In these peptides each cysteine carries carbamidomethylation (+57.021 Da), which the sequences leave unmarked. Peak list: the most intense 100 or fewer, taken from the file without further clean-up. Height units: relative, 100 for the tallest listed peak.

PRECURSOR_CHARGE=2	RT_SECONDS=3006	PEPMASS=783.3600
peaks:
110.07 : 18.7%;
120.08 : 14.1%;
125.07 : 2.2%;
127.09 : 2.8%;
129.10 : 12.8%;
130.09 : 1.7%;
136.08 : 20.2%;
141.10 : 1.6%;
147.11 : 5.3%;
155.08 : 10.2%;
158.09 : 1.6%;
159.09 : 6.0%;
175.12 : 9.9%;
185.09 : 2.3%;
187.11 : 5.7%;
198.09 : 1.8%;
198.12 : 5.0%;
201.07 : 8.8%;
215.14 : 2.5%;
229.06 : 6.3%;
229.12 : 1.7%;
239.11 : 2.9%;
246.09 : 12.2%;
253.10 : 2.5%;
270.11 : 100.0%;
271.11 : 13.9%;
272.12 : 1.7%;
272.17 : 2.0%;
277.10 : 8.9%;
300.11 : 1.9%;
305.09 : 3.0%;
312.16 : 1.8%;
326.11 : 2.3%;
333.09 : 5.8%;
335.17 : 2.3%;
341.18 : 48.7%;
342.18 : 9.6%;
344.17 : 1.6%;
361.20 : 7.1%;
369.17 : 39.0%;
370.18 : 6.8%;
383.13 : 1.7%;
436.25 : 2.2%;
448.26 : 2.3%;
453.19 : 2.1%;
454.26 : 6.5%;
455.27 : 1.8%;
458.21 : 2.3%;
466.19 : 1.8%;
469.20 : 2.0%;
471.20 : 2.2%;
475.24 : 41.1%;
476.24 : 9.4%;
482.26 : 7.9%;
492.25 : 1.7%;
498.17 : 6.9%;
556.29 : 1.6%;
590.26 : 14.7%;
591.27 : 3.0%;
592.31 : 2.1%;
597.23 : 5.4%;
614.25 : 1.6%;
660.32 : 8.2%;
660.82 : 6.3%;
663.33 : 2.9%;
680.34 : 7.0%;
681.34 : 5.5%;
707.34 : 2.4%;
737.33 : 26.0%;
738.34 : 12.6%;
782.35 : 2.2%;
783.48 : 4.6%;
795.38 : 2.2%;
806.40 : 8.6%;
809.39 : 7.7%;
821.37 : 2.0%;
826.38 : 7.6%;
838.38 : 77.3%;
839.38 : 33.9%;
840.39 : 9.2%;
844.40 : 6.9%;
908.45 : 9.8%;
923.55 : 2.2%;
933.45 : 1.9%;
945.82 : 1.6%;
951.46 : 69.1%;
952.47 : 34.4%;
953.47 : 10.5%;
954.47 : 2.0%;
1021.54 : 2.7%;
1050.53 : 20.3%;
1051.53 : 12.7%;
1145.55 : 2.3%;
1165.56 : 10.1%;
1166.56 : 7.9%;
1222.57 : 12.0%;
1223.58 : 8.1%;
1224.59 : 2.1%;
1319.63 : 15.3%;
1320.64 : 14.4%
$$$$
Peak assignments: 175.12: y1; 361.20: y2; 475.24: y3; 590.26: y4; 737.33: y5; 838.38: y6; 951.46: y7; 1050.53: y8; 1165.56: y9; 1222.57: y10; 1319.63: y11; 660.32: y11++; 246.09: b2; 614.25: b6; 158.09: y1-NH3; 344.17: y2-NH3; 458.21: y3-NH3; 933.45: y7-H2O; 229.06: b2-NH3; 326.11: b3-NH3; 383.13: b4-NH3; 498.17: b5-NH3; 597.23: b6-NH3; 127.09: internal PG-CO; 155.08: internal PG; 215.14: internal IT; 270.11: internal PGD; 369.17: internal PGDV; 482.26: internal PGDVI; 120.08: F immonium; 159.09: W immonium; 271.11: internal PGD isotope; 370.18: internal PGDV isotope; 476.24: y3 isotope; 591.27: y4 isotope; 660.82: y11++ isotope; 738.34: y5 isotope; 839.38: y6 isotope; 952.47: y7 isotope; 953.47: y7 2nd isotope; 954.47: y7 3rd isotope; 1051.53: y8 isotope; 1166.56: y9 isotope; 1223.58: y10 isotope; 1224.59: y10 2nd isotope; 1320.64: y11 isotope
Proposed peptides:
* MNPGDVITFDNWR picked at isotope +1, 90%
Modified residues: none; Protein match: Gamma-butyrobetaine dioxygenase (BBOX1, O75936); Residues: 332-344; Protein's organism: Homo sapiens; Neutral mass: 1564.705 Da (M+1 peak); Order not fixed by the main ion series: M1-N2

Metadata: The sample was prepared from Homo sapiens. The protease here was trypsin. Fragmentation by HCD.